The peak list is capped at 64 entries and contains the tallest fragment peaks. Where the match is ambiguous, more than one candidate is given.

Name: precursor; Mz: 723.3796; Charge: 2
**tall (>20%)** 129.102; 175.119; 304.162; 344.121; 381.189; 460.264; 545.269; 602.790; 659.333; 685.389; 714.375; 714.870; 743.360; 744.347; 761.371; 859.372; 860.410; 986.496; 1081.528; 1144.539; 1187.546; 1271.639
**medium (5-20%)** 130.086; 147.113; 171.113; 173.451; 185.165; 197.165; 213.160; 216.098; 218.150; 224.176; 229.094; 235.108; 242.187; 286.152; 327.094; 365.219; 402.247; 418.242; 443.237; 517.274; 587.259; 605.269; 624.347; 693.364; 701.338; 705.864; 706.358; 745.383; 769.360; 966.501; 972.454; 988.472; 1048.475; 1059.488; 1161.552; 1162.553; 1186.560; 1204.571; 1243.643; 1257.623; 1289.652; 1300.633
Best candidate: KLGASLDWDRER
Reliability: 99%
Modified residues: none | Theoretical neutral mass: 1444.7423 Da | Precursor error: +1.6 ppm | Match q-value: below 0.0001 | Stretches of unproven order: G3-D7, W8-D9
Peak annotations: y1 175.119, y2 304.162, y3 460.264, y5 761.371, y10 1204.571, y10(2+) 602.790, y11(2+) 659.333, b2 242.187, b7 685.389, b9 986.496, b11 1271.639, y2-18 286.152, y3-17 443.237, y5-18 743.360, y5-17 744.347, y6-17 859.372, y7-17 972.454, y8-17 1059.488, y10-18 1186.560, y10-17 1187.546, y11-17 1300.633, b2-18 224.176, a11 1243.643, precursor-18(2+) 714.375, precursor-17(2+) 714.870, internal LG 171.113, internal GAS 216.098, internal WDRE 587.259

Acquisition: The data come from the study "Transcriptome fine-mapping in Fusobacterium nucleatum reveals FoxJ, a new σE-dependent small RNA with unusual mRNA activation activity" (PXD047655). Material from Fusobacterium nucleatum subsp. nucleatum ATCC 23726 was analysed. Sample details: strain: ATCC 23726; material: cells; genome: NZ_CP028109.1. Digestion enzyme: trypsin. Spectra from Orbitrap Fusion, fragmentation method HCD.